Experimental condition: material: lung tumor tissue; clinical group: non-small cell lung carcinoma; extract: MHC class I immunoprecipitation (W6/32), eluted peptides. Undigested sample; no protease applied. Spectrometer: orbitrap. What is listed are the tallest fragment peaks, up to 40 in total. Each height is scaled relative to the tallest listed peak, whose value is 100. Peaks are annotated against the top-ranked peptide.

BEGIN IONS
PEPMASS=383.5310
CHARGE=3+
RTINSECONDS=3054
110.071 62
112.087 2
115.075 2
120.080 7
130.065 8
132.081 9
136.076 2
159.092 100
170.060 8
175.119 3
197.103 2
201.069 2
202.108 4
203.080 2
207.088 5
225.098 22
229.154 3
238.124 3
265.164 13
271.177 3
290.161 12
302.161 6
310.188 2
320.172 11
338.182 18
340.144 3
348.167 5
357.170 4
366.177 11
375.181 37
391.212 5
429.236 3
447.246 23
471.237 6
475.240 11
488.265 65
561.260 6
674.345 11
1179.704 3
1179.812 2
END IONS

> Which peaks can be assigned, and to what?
[(110.07, "imm. H"), (112.09, "imm. R-NH3"), (159.09, "imm. W"), (197.10, "a2"), (201.07, "int. PC"), (207.09, "b2-H2O"), (225.10, "b2"), (238.12, "b4(2+)"), (271.18, "y2-NH3"), (310.19, "a3"), (320.17, "b3-H2O"), (338.18, "b3"), (357.17, "int. PCR"), (391.21, "y3"), (447.25, "a4"), (471.24, "y4-NH3"), (475.24, "b4"), (488.27, "y4"), (674.35, "y5")]

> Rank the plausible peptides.
HSIHWPCRL, probability 99%

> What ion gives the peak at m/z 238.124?
Ion b4(2+) is the peak at m/z 238.124: the first 4 residues (HSIH), charge 2+.

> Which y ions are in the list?
y3, y4 and y5.

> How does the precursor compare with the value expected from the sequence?
Theoretical m/z = 383.5309, thus error = +0.2 ppm.